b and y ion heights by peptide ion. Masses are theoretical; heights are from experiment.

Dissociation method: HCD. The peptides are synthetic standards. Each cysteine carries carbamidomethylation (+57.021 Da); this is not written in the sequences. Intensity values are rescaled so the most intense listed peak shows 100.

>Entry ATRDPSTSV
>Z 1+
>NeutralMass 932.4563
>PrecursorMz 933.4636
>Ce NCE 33
peak | m/z | Relative | annotation
---: | ---: | ---: | ---:
1 | 306.166 | 6 | y3
2 | 329.193 | 17 | b3
3 | 444.220 | 100 | b4
4 | 490.251 | 27 | y5
5 | 761.379 | 8 | y7
6 | 816.385 | 10 | b8

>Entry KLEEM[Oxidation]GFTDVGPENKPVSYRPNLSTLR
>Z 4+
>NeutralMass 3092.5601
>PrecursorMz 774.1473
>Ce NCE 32
peak | m/z | Relative | annotation
---: | ---: | ---: | ---:
1 | 175.119 | 9 | y1
2 | 242.186 | 3 | b2
3 | 324.157 | 1 | b5^2
4 | 352.668 | 1 | b6^2
5 | 371.229 | 4 | b3
6 | 389.251 | 1 | y3
7 | 476.726 | 2 | b8^2
8 | 500.271 | 2 | b4
9 | 534.239 | 3 | b9^2
10 | 548.978 | 2 | y14^3
11 | 560.317 | 1 | y9^2
12 | 603.833 | 4 | y10^2
13 | 624.343 | 17 | y16^3
14 | 643.350 | 19 | y17^3
15 | 647.307 | 3 | b5
16 | 653.367 | 3 | y11^2
17 | 676.373 | 12 | y18^3
18 | 701.894 | 100 | y12^2
19 | 703.410 | 7 | y6
20 | 704.328 | 5 | b6
21 | 714.715 | 2 | y19^3
22 | 748.397 | 3 | y20^3
23 | 765.941 | 10 | y13^2
24 | 800.462 | 7 | y7
25 | 822.963 | 15 | y14^2
26 | 851.397 | 5 | b7
27 | 865.439 | 2 | y23^3
28 | 887.484 | 10 | y15^2
29 | 908.453 | 1 | y24^3
30 | 936.010 | 19 | y16^2
31 | 951.468 | 2 | y25^3
32 | 952.444 | 4 | b8
33 | 964.521 | 32 | y17^2
34 | 1014.055 | 6 | y18^2
35 | 1067.471 | 15 | b9
36 | 1071.569 | 5 | y19^2
37 | 1122.093 | 4 | y20^2
38 | 1166.540 | 4 | b10
39 | 1223.561 | 4 | b11

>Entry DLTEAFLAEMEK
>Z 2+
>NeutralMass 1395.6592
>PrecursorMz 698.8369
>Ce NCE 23
peak | m/z | Relative | annotation
---: | ---: | ---: | ---:
1 | 147.113 | 11 | y1
2 | 229.118 | 55 | b2
3 | 276.155 | 10 | y2
4 | 330.166 | 39 | b3
5 | 407.196 | 20 | y3
6 | 459.209 | 17 | b4
7 | 469.736 | 1 | y8^2
8 | 530.246 | 37 | b5
9 | 536.238 | 38 | y4
10 | 584.781 | 67 | y10^2
11 | 607.276 | 62 | y5
12 | 677.314 | 22 | b6
13 | 720.360 | 58 | y6
14 | 790.398 | 16 | b7
15 | 861.435 | 12 | b8
16 | 867.428 | 100 | y7
17 | 938.465 | 94 | y8
18 | 990.478 | 7 | b9
19 | 1067.508 | 63 | y9
20 | 1121.518 | 2 | b10
21 | 1168.555 | 72 | y10
22 | 1250.561 | 3 | b11

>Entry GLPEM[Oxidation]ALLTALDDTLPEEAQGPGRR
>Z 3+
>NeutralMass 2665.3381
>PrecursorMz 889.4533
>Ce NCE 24
peak | m/z | Relative | annotation
---: | ---: | ---: | ---:
1 | 171.113 | 19 | b2
2 | 175.119 | 12 | y1
3 | 268.166 | 14 | b3
4 | 544.244 | 9 | b5
5 | 548.778 | 13 | y10^2
6 | 615.281 | 16 | b6
7 | 655.844 | 17 | y12^2
8 | 713.358 | 26 | y13^2
9 | 728.365 | 13 | b7
10 | 827.413 | 57 | y15^2
11 | 841.449 | 26 | b8
12 | 862.932 | 43 | y16^2
13 | 870.454 | 17 | y8
14 | 913.456 | 100 | y17^2
15 | 969.998 | 94 | y18^2
16 | 1026.540 | 47 | y19^2
17 | 1062.058 | 37 | y20^2
18 | 1135.576 | 38 | y21^2
19 | 1200.097 | 18 | y22^2
20 | 1248.624 | 50 | y23^2

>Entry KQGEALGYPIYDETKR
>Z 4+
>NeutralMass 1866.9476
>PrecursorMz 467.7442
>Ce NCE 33
peak | m/z | Relative | annotation
---: | ---: | ---: | ---:
1 | 175.119 | 35 | y1
2 | 202.634 | 8 | y3^2
3 | 257.161 | 2 | b2
4 | 257.635 | 1 | b5^2
5 | 267.156 | 2 | y4^2
6 | 303.214 | 5 | y2
7 | 314.177 | 4 | b6^2
8 | 314.182 | 4 | b3
9 | 324.669 | 1 | y5^2
10 | 341.182 | 44 | y8^3
11 | 342.687 | 2 | b7^2
12 | 395.536 | 1 | y9^3
13 | 404.262 | 7 | y3
14 | 406.201 | 21 | y6^2
15 | 443.225 | 7 | b4
16 | 462.743 | 17 | y7^2
17 | 511.269 | 100 | y8^2
18 | 514.262 | 36 | b5
19 | 533.304 | 14 | y4
20 | 592.801 | 4 | y9^2
21 | 621.312 | 3 | y10^2
22 | 627.346 | 6 | b6
23 | 648.331 | 21 | y5
24 | 684.367 | 33 | b7
25 | 811.394 | 65 | y6
26 | 847.425 | 4 | b15^2
27 | 847.431 | 4 | b8
28 | 924.479 | 12 | y7
29 | 1021.531 | 6 | y8

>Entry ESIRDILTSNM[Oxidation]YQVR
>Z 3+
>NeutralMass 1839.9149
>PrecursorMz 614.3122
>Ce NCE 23
peak | m/z | Relative | annotation
---: | ---: | ---: | ---:
1 | 175.119 | 35 | y1
2 | 217.082 | 100 | b2
3 | 274.187 | 17 | y2
4 | 356.676 | 16 | y5^2
5 | 357.693 | 18 | b6^2
6 | 402.246 | 22 | y3
7 | 413.697 | 33 | y6^2
8 | 457.213 | 47 | y7^2
9 | 464.759 | 49 | b8^2
10 | 507.737 | 62 | y8^2
11 | 564.279 | 11 | y9^2
12 | 565.309 | 83 | y4
13 | 601.294 | 42 | b5
14 | 638.814 | 36 | b11^2
15 | 712.345 | 60 | y5
16 | 714.378 | 62 | b6
17 | 826.388 | 32 | y6
18 | 827.462 | 50 | b7
19 | 913.420 | 42 | y7
20 | 928.510 | 28 | b8
21 | 1014.467 | 19 | y8

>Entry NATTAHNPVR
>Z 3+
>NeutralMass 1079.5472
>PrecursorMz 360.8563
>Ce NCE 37
peak | m/z | Relative | annotation
---: | ---: | ---: | ---:
1 | 175.119 | 62 | y1
2 | 186.087 | 6 | b2
3 | 186.124 | 11 | y3^2
4 | 274.187 | 18 | y2
5 | 311.675 | 37 | y5^2
6 | 347.193 | 9 | y6^2
7 | 371.240 | 100 | y3
8 | 397.717 | 3 | y7^2
9 | 485.283 | 77 | y4
10 | 622.342 | 28 | y5
11 | 693.379 | 17 | y6
12 | 794.427 | 6 | y7

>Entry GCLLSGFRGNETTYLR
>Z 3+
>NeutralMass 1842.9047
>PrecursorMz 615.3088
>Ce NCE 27
peak | m/z | Relative | annotation
---: | ---: | ---: | ---:
1 | 175.119 | 4 | y1
2 | 218.059 | 39 | b2
3 | 331.143 | 26 | b3
4 | 444.228 | 3 | b4
5 | 446.229 | 3 | b8^2
6 | 451.266 | 1 | y3
7 | 531.260 | 2 | b5
8 | 552.314 | 2 | y4
9 | 555.289 | 2 | y9^2
10 | 628.823 | 4 | y10^2
11 | 653.362 | 3 | y5
12 | 657.333 | 30 | y11^2
13 | 700.849 | 100 | y12^2
14 | 757.392 | 91 | y13^2
15 | 782.404 | 1 | y6
16 | 813.934 | 74 | y14^2
17 | 891.451 | 4 | b8
18 | 953.469 | 2 | y8

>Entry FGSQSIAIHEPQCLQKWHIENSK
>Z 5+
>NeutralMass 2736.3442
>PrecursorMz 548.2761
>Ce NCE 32
peak | m/z | Relative | annotation
---: | ---: | ---: | ---:
1 | 147.113 | 37 | y1
2 | 205.097 | 75 | b2
3 | 234.145 | 21 | y2
4 | 292.129 | 17 | b3
5 | 348.188 | 30 | y3
6 | 364.190 | 9 | y6^2
7 | 420.188 | 9 | b4
8 | 457.230 | 14 | y7^2
9 | 477.230 | 50 | y4
10 | 507.220 | 11 | b5
11 | 521.277 | 13 | y8^2
12 | 556.616 | 38 | y13^3
13 | 590.314 | 47 | y5
14 | 620.304 | 16 | b6
15 | 641.849 | 22 | y10^2
16 | 645.316 | 94 | y15^3
17 | 683.011 | 23 | y16^3
18 | 706.690 | 77 | y17^3
19 | 721.864 | 30 | y11^2
20 | 727.373 | 54 | y6
21 | 744.385 | 37 | y18^3
22 | 773.395 | 52 | y19^3
23 | 834.420 | 100 | y13^2
24 | 835.409 | 57 | b21^3
25 | 898.941 | 32 | y14^2
26 | 913.453 | 37 | y7
27 | 967.471 | 50 | y15^2
28 | 1041.548 | 16 | y8

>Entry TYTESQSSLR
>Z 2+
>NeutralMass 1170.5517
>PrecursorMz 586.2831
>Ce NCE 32
peak | m/z | Relative | annotation
---: | ---: | ---: | ---:
1 | 175.119 | 6 | y1
2 | 265.118 | 30 | b2
3 | 288.203 | 2 | y2
4 | 295.666 | 1 | y5^2
5 | 339.182 | 1 | y6^2
6 | 366.166 | 6 | b3
7 | 375.235 | 5 | y3
8 | 403.704 | 1 | y7^2
9 | 454.228 | 2 | y8^2
10 | 462.267 | 15 | y4
11 | 495.209 | 1 | b4
12 | 535.759 | 1 | y9^2
13 | 582.241 | 1 | b5
14 | 590.326 | 11 | y5
15 | 677.358 | 46 | y6
16 | 806.400 | 30 | y7
17 | 907.448 | 100 | y8
18 | 1070.511 | 2 | y9

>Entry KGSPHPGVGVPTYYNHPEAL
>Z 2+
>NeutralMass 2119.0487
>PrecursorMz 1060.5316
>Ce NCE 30
peak | m/z | Relative | annotation
---: | ---: | ---: | ---:
1 | 132.102 | 2 | y1
2 | 203.139 | 2 | y2
3 | 273.156 | 5 | b3
4 | 332.182 | 5 | y3
5 | 370.208 | 5 | b4
6 | 429.234 | 100 | y4
7 | 507.267 | 96 | b5
8 | 557.804 | 2 | b12^2
9 | 566.293 | 25 | y5
10 | 604.320 | 5 | b6
11 | 661.342 | 5 | b7
12 | 680.336 | 11 | y6
13 | 720.867 | 4 | b14^2
14 | 760.410 | 27 | b8
15 | 777.889 | 14 | b15^2
16 | 807.402 | 5 | y15^2
17 | 817.432 | 9 | b9
18 | 843.400 | 8 | y7
19 | 846.418 | 75 | b16^2
20 | 894.944 | 11 | b17^2
21 | 916.500 | 53 | b10
22 | 924.457 | 11 | y17^2
23 | 959.466 | 30 | b18^2
24 | 967.973 | 4 | y18^2
25 | 994.984 | 27 | b19^2
26 | 996.484 | 12 | y19^2
27 | 1006.463 | 4 | y8
28 | 1114.600 | 3 | b12
29 | 1204.563 | 27 | y10
30 | 1277.664 | 8 | b13
31 | 1303.632 | 3 | y11
32 | 1360.653 | 6 | y12
33 | 1440.727 | 6 | b14
34 | 1554.770 | 4 | b15
35 | 1613.796 | 3 | y15
36 | 1691.829 | 2 | b16

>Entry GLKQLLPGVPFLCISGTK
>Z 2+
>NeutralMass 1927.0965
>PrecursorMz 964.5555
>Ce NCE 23
peak | m/z | Relative | annotation
---: | ---: | ---: | ---:
1 | 147.113 | 1 | y1
2 | 248.160 | 1 | y2
3 | 299.208 | 2 | b3
4 | 305.182 | 1 | y3
5 | 392.214 | 2 | y4
6 | 427.266 | 6 | b4
7 | 540.350 | 15 | b5
8 | 638.342 | 1 | y12^2
9 | 653.434 | 70 | b6
10 | 665.329 | 2 | y6
11 | 750.487 | 2 | b7
12 | 778.413 | 1 | y7
13 | 807.509 | 1 | b8
14 | 815.455 | 1 | y15^2
15 | 879.503 | 6 | y16^2
16 | 906.577 | 16 | b9
17 | 936.045 | 1 | y17^2
18 | 1022.534 | 20 | y9
19 | 1121.602 | 1 | y10
20 | 1150.698 | 1 | b11
21 | 1178.624 | 4 | y11
22 | 1263.782 | 2 | b12
23 | 1275.677 | 100 | y12
24 | 1388.761 | 14 | y13
25 | 1423.813 | 1 | b13
26 | 1501.845 | 7 | y14
27 | 1536.897 | 1 | b14
28 | 1629.903 | 3 | y15